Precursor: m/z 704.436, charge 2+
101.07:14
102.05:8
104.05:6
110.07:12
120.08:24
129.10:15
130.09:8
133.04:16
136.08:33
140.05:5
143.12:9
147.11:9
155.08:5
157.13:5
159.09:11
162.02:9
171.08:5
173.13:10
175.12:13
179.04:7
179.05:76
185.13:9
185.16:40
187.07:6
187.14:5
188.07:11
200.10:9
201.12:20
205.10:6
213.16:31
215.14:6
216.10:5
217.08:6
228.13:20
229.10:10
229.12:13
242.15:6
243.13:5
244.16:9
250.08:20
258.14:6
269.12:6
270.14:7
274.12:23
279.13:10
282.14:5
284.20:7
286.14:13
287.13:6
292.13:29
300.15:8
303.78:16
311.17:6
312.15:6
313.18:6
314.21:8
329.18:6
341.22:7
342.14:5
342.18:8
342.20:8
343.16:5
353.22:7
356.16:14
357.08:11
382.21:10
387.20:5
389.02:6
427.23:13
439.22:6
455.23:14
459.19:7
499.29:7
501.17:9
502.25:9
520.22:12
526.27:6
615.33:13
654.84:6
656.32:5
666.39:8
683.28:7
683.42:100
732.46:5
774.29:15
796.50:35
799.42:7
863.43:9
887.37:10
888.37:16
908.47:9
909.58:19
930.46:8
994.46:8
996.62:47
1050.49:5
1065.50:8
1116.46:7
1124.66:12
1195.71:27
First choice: VIAQSIIPGILQR (firm, 99%)
Intensity explained: 32%
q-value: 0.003
From protein: Clustered mitochondria protein homolog (LOC116288106, A0A6P8HDI2)
Residues: 513-525
Observed mass: 1406.857 Da
Ion assignments: 175.12 y1; 683.42 y6; 796.50 y7; 909.58 y8; 996.62 y9; 1124.66 y10; 1195.71 y11; 213.16 b2; 284.20 b3; 499.29 b5; 666.39 y6-NH3; 185.16 a2; 269.12 int. AQS-H2O; 287.13 int. AQS; 311.17 int. QSI-H2O; 313.18 int. IAQ; 314.21 int. SII; 329.18 int. QSI; 101.07 Q immonium

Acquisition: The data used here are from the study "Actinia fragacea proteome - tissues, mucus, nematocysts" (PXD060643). Origin (species): Actinia fragacea. Sample details: extract: SDT buffer protein extract, trypsin digest. Enzyme used for proteolysis: trypsin. Acquisition details: instrument Q Exactive HF, fragmentation HCD.